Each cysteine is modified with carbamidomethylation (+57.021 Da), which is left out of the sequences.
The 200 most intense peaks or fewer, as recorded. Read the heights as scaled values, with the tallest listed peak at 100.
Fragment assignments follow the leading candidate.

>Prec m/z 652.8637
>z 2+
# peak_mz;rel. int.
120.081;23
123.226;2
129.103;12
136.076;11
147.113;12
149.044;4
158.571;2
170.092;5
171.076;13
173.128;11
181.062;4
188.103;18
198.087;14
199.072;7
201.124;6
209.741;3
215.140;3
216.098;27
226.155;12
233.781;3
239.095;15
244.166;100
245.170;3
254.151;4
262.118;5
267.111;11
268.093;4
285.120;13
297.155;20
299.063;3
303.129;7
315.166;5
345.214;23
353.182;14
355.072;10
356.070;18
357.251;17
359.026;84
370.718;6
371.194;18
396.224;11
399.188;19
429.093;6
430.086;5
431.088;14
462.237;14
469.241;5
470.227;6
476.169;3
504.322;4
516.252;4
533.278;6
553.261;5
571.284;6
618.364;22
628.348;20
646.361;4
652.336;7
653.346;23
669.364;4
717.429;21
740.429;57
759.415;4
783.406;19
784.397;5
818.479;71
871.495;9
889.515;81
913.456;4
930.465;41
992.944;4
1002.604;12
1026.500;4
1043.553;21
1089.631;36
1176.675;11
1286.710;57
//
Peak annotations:
244.166 y(2)+
889.515 y(8)+
818.479 y(7)+
930.465 b(9)-H2O+
1089.631 y(10)+
216.098 b(2)+
120.081 imm(F)
618.364 y(5)+
1043.553 b(10)-H2O+
717.429 y(6)+
297.155 internal TVN-H2O
399.188 b(4)-NH3+
783.406 b(8)-H2O+
188.103 a(2)+
357.251 y(3)+
198.087 b(2)-H2O+
462.237 internal TVNF
285.120 b(3)-H2O+
226.155 y(2)-H2O+
147.113 y(1)+
1002.604 y(9)+
129.103 y(1)-H2O+
1176.675 y(11)+
173.128 internal SL-CO
871.495 y(8)-H2O+
303.129 b(3)+
199.072 b(2)-NH3+
201.124 internal SL
470.227 b(5)-NH3+
262.118 internal NF
315.166 internal TVN
469.241 b(5)-H2O+
504.322 y(4)+
669.364 b(7)-H2O+
245.170 y(2)+ isotope
Likeliest peptide: QSSLATVNFLPK (near certain, 99%)
Mods: none | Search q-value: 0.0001 | Precursor neutral mass: 1303.713 Da

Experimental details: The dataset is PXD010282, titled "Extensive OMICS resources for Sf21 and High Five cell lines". The study's record names Spodoptera frugiperda and Trichoplusia ni. Sample details: strain: High Five; material: cells; extract: tryptic peptides, high pH reversed-phase prefractionated; method: MaxQuant Andromeda peak list, HCD FTMS. The proteins underwent trypsin digestion. Multiply charged fragments may be listed at their singly charged m/z, since the data were charge-deconvoluted.